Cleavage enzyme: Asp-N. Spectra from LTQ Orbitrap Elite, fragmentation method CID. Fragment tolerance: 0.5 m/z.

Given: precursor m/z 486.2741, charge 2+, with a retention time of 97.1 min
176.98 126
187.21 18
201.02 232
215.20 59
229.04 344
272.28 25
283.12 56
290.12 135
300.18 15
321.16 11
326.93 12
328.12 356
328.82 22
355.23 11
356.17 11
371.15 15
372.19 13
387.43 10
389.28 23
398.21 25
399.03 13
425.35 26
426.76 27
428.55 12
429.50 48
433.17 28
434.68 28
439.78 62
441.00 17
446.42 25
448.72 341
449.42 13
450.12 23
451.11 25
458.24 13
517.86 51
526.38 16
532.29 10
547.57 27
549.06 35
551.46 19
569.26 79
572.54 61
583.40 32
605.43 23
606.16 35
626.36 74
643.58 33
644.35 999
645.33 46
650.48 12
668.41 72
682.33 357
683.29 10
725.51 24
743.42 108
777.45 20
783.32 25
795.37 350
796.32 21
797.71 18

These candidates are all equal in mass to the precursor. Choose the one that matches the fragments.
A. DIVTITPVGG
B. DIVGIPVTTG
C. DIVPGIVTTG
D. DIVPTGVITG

(D)

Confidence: 0.99
Fragment ions:
- y2, 176.98
- a2, 201.02
- b2, 229.04
- y3, 290.12
- b3, 328.12
- y4, 389.28
- b6, 583.40
- y7-H2O, 626.36
- y7, 644.35
- y7 M+1, 645.33
- b7, 682.33
- b7 M+1, 683.29
- y8, 743.42
- b8, 795.37
- b8 M+1, 796.32